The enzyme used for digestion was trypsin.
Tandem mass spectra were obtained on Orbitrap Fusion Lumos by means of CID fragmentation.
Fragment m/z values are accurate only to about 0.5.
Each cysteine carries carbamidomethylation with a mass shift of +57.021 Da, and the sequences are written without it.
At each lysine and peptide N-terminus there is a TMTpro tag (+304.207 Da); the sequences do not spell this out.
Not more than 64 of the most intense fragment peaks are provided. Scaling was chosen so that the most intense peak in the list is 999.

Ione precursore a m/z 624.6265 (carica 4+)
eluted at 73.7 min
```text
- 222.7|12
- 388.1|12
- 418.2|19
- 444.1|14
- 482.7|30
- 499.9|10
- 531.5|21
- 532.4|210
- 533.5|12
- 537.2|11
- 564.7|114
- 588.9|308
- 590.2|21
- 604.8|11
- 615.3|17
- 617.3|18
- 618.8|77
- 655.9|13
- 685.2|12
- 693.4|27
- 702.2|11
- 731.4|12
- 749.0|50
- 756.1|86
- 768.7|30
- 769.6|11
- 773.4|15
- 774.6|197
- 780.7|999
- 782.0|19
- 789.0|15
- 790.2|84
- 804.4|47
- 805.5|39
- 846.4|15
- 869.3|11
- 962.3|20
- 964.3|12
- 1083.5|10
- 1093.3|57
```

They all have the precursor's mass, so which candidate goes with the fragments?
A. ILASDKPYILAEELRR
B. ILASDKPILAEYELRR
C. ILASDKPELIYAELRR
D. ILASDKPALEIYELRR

A, ILASDKPYILAEELRR. b and y ions that find a matching peak: 19 for A, 15 for B, 15 for C and 14 for D.

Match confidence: confident, 99%
Annotation:
- y11^3+, 564.7
- y15^3+, 693.4
- b2 +IL, 531.5
- b5 +ASD, 804.4
- b6^2+ +K, 618.8
- b8^2+ +PY, 749.0
- b12^2+, 962.3
- b15^3+ +ELR, 774.6